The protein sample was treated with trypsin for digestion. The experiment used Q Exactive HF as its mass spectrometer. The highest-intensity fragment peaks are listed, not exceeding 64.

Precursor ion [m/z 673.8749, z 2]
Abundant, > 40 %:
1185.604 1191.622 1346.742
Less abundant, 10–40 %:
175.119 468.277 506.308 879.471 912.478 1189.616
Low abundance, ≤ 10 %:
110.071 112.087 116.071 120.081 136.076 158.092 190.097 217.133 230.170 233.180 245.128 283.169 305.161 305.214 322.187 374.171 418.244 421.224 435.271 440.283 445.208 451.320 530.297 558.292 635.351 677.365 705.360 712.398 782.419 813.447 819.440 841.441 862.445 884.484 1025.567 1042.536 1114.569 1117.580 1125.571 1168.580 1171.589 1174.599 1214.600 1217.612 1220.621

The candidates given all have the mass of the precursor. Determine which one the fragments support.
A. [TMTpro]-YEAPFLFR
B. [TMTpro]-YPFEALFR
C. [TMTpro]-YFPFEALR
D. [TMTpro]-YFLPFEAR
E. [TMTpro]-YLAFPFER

[TMTpro]-YPFEALFR, labeled B. Number of matched b and y ions: 7 for A, 12 for B, 5 for C, 3 for D and 3 for E.

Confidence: 99%
Annotation:
112.087	imm R-NH3
120.081	imm F
136.076	imm Y
158.092	y(1)-NH3
175.119	y(1)
305.161	y(2)-NH3
305.214	cleaved tag
322.187	y(2)
374.171	internal PFE
418.244	y(3)-NH3
435.271	y(3)
440.283	a(1)
445.208	internal PFEA
468.277	b(1)
506.308	y(4)
558.292	internal PFEAL
635.351	y(5)
705.360	internal PFEALF
712.398	b(3)
782.419	y(6)
813.447	a(4)
841.441	b(4)
862.445	y(7)-NH3
879.471	y(7)
884.484	a(5)
912.478	b(5)
1025.567	b(6)
1346.742	parent